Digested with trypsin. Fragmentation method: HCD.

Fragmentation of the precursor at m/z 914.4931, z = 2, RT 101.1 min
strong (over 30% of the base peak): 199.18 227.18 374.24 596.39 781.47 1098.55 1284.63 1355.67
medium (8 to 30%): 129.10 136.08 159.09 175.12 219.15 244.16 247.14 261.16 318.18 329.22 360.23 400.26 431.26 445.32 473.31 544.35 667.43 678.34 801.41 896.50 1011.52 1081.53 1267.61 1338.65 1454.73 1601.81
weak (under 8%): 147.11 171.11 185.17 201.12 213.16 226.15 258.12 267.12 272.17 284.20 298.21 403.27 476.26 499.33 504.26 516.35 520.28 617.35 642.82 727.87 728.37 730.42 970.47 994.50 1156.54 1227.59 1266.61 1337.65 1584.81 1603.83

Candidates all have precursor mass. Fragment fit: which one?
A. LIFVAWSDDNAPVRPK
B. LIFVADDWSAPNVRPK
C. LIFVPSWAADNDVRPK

A fits best.

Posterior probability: 0.99
Marked peaks: 129.10 = y1-18, 147.11 = y1, 159.09 = imm. W, 171.11 = VA internal, 199.18 = a2, 219.15 = FV-28 internal, 226.15 = y2-18, 227.18 = b2, 244.16 = y2, 247.14 = FV internal, 258.12 = AW internal, 261.16 = IF internal, 318.18 = FVA internal, 360.23 = IFV internal, 374.24 = b3, 400.26 = y3, 431.26 = IFVA internal, 445.32 = a4, 473.31 = b4, 499.33 = y4, 504.26 = FVAW internal, 516.35 = a5, 544.35 = b5, 596.39 = y5, 642.82 = y11^2+, 667.43 = y6, 678.34 = y12^2+, 727.87 = y13^2+, 728.37 = y13^2+ isotope, 730.42 = b6, 781.47 = y7, 801.41 = y14^2+, 896.50 = y8, 994.50 = y9-17, 1011.52 = y9, 1081.53 = y10-17, 1098.55 = y10, 1266.61 = y11-18, 1267.61 = y11-17, 1284.63 = y11, 1337.65 = y12-18, 1338.65 = y12-17, 1355.67 = y12, 1454.73 = y13, 1584.81 = b14, 1601.81 = y14